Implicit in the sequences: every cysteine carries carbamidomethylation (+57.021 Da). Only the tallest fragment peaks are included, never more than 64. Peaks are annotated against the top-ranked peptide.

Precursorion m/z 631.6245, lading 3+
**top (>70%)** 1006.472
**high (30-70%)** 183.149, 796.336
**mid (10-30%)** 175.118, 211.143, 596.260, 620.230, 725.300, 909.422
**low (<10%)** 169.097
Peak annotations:
175.118 → y1 +R
596.260 → y4 +NFC
725.300 → y5 +E
796.336 → y6 +A
909.422 → y7 +L
1006.472 → y8 +P
620.230 → b5
169.097 → int. PA
183.149 → int. PL-CO
211.143 → int. PL
Assignment: DQDFNPAVPLAENFCR, 0.90
Modified residues: only the fixed ones
Formula: C82H121N23O27S
Theoretical neutral mass: 1891.8523 Da
Precursor mass error: -0.3 ppm
Intensity explained: 100%
Bonds covered: 7 of 15
Species: Bos taurus
Order not shown by the fragments: D1-N5, P6-V8, N13-C15

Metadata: The specimen is from Bos taurus. Recorded for this sample: strain: TBL20 (BL20 infected with Theileria annulata Hissar); material: extracellular vesicles from culture supernatant; treatment: Theileria annulata infection; time: 12 hours conditioning; medium: RPMI with 20% EV-depleted fetal calf serum; extract: ultracentrifugation EV pellet, tryptic digest. Proteins were cut into peptides with trypsin. MS instrument: Q Exactive.